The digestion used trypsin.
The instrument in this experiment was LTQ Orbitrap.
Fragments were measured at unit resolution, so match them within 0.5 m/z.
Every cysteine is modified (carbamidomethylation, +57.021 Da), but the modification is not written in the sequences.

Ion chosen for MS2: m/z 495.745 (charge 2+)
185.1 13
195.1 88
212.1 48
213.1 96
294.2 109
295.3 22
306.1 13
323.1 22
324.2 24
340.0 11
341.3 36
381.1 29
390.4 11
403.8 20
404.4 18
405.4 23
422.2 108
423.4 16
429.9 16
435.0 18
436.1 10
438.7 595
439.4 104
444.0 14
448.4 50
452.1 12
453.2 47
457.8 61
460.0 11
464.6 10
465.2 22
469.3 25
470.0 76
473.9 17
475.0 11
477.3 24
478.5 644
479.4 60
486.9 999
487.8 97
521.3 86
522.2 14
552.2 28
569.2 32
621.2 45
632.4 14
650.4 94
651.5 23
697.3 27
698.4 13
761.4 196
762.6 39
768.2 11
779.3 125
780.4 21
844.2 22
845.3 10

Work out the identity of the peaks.
* 195.1 = b2-NH3
* 212.1 = b2
* 294.2 = y2
* 323.1 = b3-H2O
* 324.2 = b3-NH3
* 341.3 = b3
* 422.2 = y3
* 423.4 = y3 13C
* 438.7 = y7^2
* 453.2 = b4-NH3
* 486.9 = precursor-H2O^2
* 521.3 = y4
* 522.2 = y4 13C
* 552.2 = b5-NH3
* 569.2 = b5
* 650.4 = y5
* 651.5 = y5 13C
* 697.3 = b6
* 698.4 = b6 13C
* 761.4 = y6-H2O
* 762.6 = y6-H2O 13C
* 779.3 = y6
* 780.4 = y6 13C

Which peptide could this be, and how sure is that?
NPEEVQFK 99%

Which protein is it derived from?
Glutamine amidotransferase domain-containing protein (OsJ_10181, B9F6U6), residues 549 to 556; the same sequence is also encoded elsewhere (other genes: 1).

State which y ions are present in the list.
y2, y3, y4, y5, y6 and y7.

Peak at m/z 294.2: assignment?
m/z 294.2 = y2; the last 2 residues (FK), charge 1+.